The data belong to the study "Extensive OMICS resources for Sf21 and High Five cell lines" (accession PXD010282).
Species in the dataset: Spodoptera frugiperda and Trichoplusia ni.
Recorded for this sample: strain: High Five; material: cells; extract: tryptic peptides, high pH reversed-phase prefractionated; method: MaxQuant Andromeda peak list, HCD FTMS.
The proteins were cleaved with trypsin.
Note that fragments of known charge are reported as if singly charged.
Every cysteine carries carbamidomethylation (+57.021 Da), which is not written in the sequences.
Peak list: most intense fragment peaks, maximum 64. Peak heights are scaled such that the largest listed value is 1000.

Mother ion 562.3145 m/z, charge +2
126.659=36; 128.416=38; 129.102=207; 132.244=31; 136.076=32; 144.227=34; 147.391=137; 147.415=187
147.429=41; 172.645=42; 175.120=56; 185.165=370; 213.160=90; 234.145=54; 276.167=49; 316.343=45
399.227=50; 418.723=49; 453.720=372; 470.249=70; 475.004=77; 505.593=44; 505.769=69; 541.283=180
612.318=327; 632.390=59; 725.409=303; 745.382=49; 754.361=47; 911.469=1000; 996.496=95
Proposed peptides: {"LVGELAAGHTR": "confident"}
Calculated mass: 1122.6146 Da
Error: -0.1 ppm
Share of listed intensity explained: 62%
Backbone bonds with an ion: 8 of 10
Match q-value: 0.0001
Protein match: N-terminal acetyltransferase B complex subunit MDM20 homolog (LOC113502879, A0A7E5WIA1)
Protein positions: 744-754
Organism: Trichoplusia ni
Residues whose order the peaks leave open: G3-E4, G8-H9
Assignments:
126.659=36 unassigned; 128.416=38 unassigned; 129.102=207 unassigned; 132.244=31 unassigned; 136.076=32 unassigned; 144.227=34 unassigned; 147.391=137 unassigned; 147.415=187 unassigned
147.429=41 unassigned; 172.645=42 unassigned; 175.120=56 y1; 185.165=370 a2; 213.160=90 b2; 234.145=54 unassigned; 276.167=49 y2; 316.343=45 unassigned
399.227=50 b4; 418.723=49 y8-H2O^2+; 453.720=372 unassigned; 470.249=70 y4; 475.004=77 unassigned; 505.593=44 unassigned; 505.769=69 y10^2+; 541.283=180 y5
612.318=327 y6; 632.390=59 unassigned; 725.409=303 y7; 745.382=49 unassigned; 754.361=47 unassigned; 911.469=1000 y9; 996.496=95 unassigned